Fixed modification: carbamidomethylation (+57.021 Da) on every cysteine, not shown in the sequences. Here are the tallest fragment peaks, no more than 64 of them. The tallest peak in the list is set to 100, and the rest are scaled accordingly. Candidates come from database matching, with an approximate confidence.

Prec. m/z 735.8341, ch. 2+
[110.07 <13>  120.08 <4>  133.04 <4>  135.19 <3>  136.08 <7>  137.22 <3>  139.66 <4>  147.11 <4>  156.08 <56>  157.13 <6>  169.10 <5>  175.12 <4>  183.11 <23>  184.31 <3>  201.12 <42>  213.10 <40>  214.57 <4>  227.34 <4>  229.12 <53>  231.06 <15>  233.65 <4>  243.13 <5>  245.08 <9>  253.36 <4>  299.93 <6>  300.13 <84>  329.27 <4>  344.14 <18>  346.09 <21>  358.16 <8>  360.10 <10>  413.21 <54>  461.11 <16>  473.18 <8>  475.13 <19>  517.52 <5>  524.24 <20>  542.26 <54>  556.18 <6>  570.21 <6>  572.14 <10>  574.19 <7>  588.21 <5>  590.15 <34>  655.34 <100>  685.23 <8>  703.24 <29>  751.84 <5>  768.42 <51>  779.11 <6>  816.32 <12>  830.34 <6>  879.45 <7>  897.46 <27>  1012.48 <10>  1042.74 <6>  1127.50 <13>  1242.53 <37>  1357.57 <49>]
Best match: IDDDDEILEISGH (confidence 99%)
Elemental formula: C61H95N15O27
Monoisotopic mass: 1469.6522 Da
Explained intensity: 81%
Cleavages seen: 11 of 12
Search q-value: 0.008
Matched peaks:
[110.07 <13> [H immonium]  120.08 <4> [unassigned]  133.04 <4> [unassigned]  135.19 <3> [unassigned]  136.08 <7> [unassigned]  137.22 <3> [unassigned]  139.66 <4> [unassigned]  147.11 <4> [unassigned]  156.08 <56> [y1]  157.13 <6> [unassigned]  169.10 <5> [unassigned]  175.12 <4> [unassigned]  183.11 <23> [unassigned]  184.31 <3> [unassigned]  201.12 <42> [a2]  213.10 <40> [y2]  214.57 <4> [unassigned]  227.34 <4> [unassigned]  229.12 <53> [b2]  231.06 <15> [internal DD]  233.65 <4> [unassigned]  243.13 <5> [internal EI]  245.08 <9> [internal DE]  253.36 <4> [unassigned]  299.93 <6> [unassigned]  300.13 <84> [y3]  329.27 <4> [unassigned]  344.14 <18> [b3]  346.09 <21> [internal DDD]  358.16 <8> [internal DEI]  360.10 <10> [internal DDE]  413.21 <54> [y4]  461.11 <16> [internal DDDD]  473.18 <8> [internal DDEI]  475.13 <19> [internal DDDE]  517.52 <5> [unassigned]  524.24 <20> [y5-H2O]  542.26 <54> [y5]  556.18 <6> [b5-H2O]  570.21 <6> [unassigned]  572.14 <10> [unassigned]  574.19 <7> [b5]  588.21 <5> [unassigned]  590.15 <34> [unassigned]  655.34 <100> [y6]  685.23 <8> [b6-H2O]  703.24 <29> [b6]  751.84 <5> [unassigned]  768.42 <51> [y7]  779.11 <6> [unassigned]  816.32 <12> [b7]  830.34 <6> [unassigned]  879.45 <7> [y8-H2O]  897.46 <27> [y8]  1012.48 <10> [unassigned]  1042.74 <6> [unassigned]  1127.50 <13> [unassigned]  1242.53 <37> [y11]  1357.57 <49> [y12]]

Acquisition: Sample from Paramecium tetraurelia. Digested with trypsin. Data were collected on timsTOF Pro 2.